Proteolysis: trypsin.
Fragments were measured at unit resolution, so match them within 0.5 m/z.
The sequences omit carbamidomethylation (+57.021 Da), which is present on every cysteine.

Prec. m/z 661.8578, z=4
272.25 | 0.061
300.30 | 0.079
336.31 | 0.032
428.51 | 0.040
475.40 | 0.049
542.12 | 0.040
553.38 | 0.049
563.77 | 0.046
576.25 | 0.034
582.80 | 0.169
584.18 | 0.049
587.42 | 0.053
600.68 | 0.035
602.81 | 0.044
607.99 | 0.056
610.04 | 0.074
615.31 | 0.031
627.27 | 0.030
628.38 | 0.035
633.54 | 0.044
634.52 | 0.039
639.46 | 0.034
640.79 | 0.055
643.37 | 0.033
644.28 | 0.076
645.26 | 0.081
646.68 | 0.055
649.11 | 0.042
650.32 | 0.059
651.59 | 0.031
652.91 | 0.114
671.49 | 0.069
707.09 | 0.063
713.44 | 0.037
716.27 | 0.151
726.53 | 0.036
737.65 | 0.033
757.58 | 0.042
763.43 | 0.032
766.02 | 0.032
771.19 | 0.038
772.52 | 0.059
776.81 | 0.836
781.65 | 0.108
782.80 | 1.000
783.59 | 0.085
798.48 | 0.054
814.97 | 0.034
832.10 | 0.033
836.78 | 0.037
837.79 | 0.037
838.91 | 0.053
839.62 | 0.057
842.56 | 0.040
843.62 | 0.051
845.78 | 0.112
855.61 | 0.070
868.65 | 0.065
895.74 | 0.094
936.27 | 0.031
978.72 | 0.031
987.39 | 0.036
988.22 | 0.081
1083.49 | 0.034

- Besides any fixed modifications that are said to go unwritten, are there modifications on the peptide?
  No, nothing to report.

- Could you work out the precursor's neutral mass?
  Take the m/z, subtract 1.00728, multiply what remains by 4, and you get 2643.402 Da.

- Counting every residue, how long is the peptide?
  24 amino acid residues.

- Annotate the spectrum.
  272.25 is a2, 300.30 is b2, 475.40 is y4, 671.49 is y6, 716.27 is y13^2+, 776.81 is y22-H2O^3+, 781.65 is y14^2+, 782.80 is y22^3+, 842.56 is b8, 845.78 is y15^2+, 855.61 is y8, 895.74 is b16^2+, 1083.49 is b10

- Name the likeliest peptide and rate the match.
  WLPAGDAMLQMIVIHLPSPVTAQR
Est. probability: 99%
Other possibilities: none close

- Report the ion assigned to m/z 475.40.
  For m/z 475.40, the assignment is y4: the last 4 residues (TAQR), charge 1+.

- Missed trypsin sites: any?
  It has none.

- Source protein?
  Uncharacterized protein (CGI_10017178, K1QFW9), residues 336 to 359; number of other genes with the same peptide: 2.